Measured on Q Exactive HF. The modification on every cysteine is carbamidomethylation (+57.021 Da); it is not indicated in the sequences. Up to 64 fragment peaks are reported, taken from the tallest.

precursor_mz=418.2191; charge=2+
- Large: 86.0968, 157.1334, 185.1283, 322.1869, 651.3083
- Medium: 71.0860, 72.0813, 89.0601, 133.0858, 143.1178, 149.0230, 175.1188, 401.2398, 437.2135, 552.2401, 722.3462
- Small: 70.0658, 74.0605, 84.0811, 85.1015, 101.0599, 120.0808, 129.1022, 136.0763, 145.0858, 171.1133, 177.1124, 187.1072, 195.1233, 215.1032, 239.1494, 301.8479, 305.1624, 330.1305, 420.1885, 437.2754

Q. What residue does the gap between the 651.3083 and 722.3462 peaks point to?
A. The difference is 71.0379, which corresponds to alanine (A), residue mass 71.0371.

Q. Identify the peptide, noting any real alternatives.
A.
* LAAEQ(+0.98)FR | 0.99

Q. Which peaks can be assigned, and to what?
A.
175.1188 y1
322.1869 y2
651.3083 y5
722.3462 y6
185.1283 b2
305.1624 y2-NH3
157.1334 a2
330.1305 int AEQ(+0.98)
86.0968 imm L/I
120.0808 imm F

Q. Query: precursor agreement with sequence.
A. Calculated m/z: 418.2191; error: +0.1 ppm.

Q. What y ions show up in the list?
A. y1, y2, y5 and y6.